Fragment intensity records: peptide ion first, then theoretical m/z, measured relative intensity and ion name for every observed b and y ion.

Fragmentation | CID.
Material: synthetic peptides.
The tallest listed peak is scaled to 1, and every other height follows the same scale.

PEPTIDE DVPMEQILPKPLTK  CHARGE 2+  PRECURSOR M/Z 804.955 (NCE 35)
  mz 458.30 | int 0.03 | id y4
  mz 572.24 | int 0.01 | id b5
  mz 586.39 | int 0.01 | id y5
  mz 624.84 | int 0.02 | id b11^2
  mz 649.38 | int 0.01 | id y11^2
  mz 683.45 | int 0.09 | id y6
  mz 697.91 | int 1.00 | id y12^2
  mz 700.30 | int 0.02 | id b6
  mz 731.90 | int 0.02 | id b13^2
  mz 747.44 | int 0.06 | id y13^2
  mz 796.53 | int 0.16 | id y7
  mz 813.38 | int 0.02 | id b7
  mz 909.61 | int 0.03 | id y8
  mz 926.47 | int 0.04 | id b8
  mz 1037.67 | int 0.02 | id y9
  mz 1166.71 | int 0.01 | id y10

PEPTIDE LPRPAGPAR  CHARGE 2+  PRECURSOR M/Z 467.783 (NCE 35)
  mz 175.12 | int 0.20 | id y1
  mz 211.14 | int 0.02 | id b2
  mz 284.66 | int 0.03 | id y6^2
  mz 343.21 | int 0.02 | id y3
  mz 345.21 | int 0.04 | id b7^2
  mz 362.71 | int 0.28 | id y7^2
  mz 367.25 | int 0.24 | id b3
  mz 380.73 | int 0.07 | id b8^2
  mz 400.23 | int 0.04 | id y4
  mz 411.24 | int 0.13 | id y8^2
  mz 471.27 | int 0.02 | id y5
  mz 535.34 | int 0.05 | id b5
  mz 568.32 | int 1.00 | id y6
  mz 592.36 | int 0.12 | id b6
  mz 689.41 | int 0.01 | id b7
  mz 760.45 | int 0.42 | id b8

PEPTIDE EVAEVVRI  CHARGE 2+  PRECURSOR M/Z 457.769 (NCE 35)
  mz 229.12 | int 0.04 | id b2
  mz 288.20 | int 0.32 | id y2
  mz 300.16 | int 0.07 | id b3
  mz 343.71 | int 0.11 | id y6^2
  mz 387.27 | int 0.29 | id y3
  mz 392.22 | int 0.07 | id b7^2
  mz 429.20 | int 1.00 | id b4
  mz 486.34 | int 0.43 | id y4
  mz 615.38 | int 0.07 | id y5
  mz 686.42 | int 0.14 | id y6

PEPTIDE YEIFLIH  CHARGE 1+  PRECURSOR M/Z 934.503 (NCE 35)
  mz 269.16 | int 0.03 | id y2
  mz 293.11 | int 0.04 | id b2
  mz 382.24 | int 0.05 | id y3
  mz 406.20 | int 0.16 | id b3
  mz 529.31 | int 0.13 | id y4
  mz 553.27 | int 0.32 | id b4
  mz 642.40 | int 0.21 | id y5
  mz 666.35 | int 1.00 | id b5
  mz 771.44 | int 0.01 | id y6
  mz 779.43 | int 0.87 | id b6

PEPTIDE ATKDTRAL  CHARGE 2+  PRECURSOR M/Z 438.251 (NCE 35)
  mz 173.09 | int 0.06 | id b2
  mz 203.14 | int 0.01 | id y2
  mz 230.65 | int 0.04 | id y4^2
  mz 301.19 | int 0.05 | id b3
  mz 337.19 | int 0.07 | id b6^2
  mz 352.21 | int 1.00 | id y6^2
  mz 359.24 | int 0.05 | id y3
  mz 372.70 | int 0.09 | id b7^2
  mz 402.73 | int 0.38 | id y7^2
  mz 416.21 | int 0.40 | id b4
  mz 460.29 | int 0.54 | id y4
  mz 575.31 | int 0.74 | id y5
  mz 673.36 | int 0.01 | id b6
  mz 703.41 | int 0.24 | id y6

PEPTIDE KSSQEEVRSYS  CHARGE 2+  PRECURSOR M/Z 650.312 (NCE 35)
  mz 216.13 | int 0.04 | id b2
  mz 269.11 | int 0.01 | id y2
  mz 345.16 | int 0.01 | id b6^2
  mz 356.15 | int 0.02 | id y3
  mz 370.68 | int 0.03 | id y6^2
  mz 472.74 | int 0.18 | id b8^2
  mz 499.23 | int 0.04 | id y8^2
  mz 512.25 | int 0.27 | id y4
  mz 516.26 | int 0.18 | id b9^2
  mz 542.75 | int 0.09 | id y9^2
  mz 560.27 | int 0.16 | id b5
  mz 586.26 | int 0.13 | id y10^2
  mz 597.79 | int 1.00 | id b10^2
  mz 611.31 | int 0.77 | id y5
  mz 689.31 | int 0.16 | id b6
  mz 740.36 | int 0.32 | id y6
  mz 788.38 | int 0.13 | id b7
  mz 869.40 | int 0.49 | id y7
  mz 997.46 | int 0.14 | id y8
  mz 1084.49 | int 0.57 | id y9
  mz 1171.52 | int 0.81 | id y10

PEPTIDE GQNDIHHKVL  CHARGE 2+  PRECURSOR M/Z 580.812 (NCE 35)
  mz 186.09 | int 0.02 | id b2
  mz 231.17 | int 0.02 | id y2
  mz 317.20 | int 0.02 | id y5^2
  mz 359.27 | int 0.05 | id y3
  mz 415.16 | int 0.03 | id b4
  mz 465.73 | int 0.39 | id b8^2
  mz 488.27 | int 0.12 | id y8^2
  mz 496.32 | int 0.15 | id y4
  mz 515.26 | int 1.00 | id b9^2
  mz 528.24 | int 0.04 | id b5
  mz 552.30 | int 0.13 | id y9^2
  mz 633.38 | int 0.07 | id y5
  mz 665.30 | int 0.08 | id b6
  mz 746.47 | int 0.08 | id y6
  mz 802.36 | int 0.10 | id b7
  mz 861.49 | int 0.03 | id y7
  mz 930.45 | int 0.06 | id b8
  mz 975.54 | int 0.10 | id y8

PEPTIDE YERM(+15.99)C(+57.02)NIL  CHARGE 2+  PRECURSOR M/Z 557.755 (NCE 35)
  mz 245.19 | int 0.02 | id y2
  mz 293.11 | int 0.04 | id b2
  mz 435.67 | int 0.11 | id b6^2
  mz 449.21 | int 0.02 | id b3
  mz 492.21 | int 1.00 | id b7^2
  mz 596.25 | int 0.02 | id b4
  mz 756.28 | int 0.03 | id b5
  mz 822.40 | int 0.05 | id y6
  mz 870.32 | int 0.10 | id b6
  mz 983.41 | int 0.03 | id b7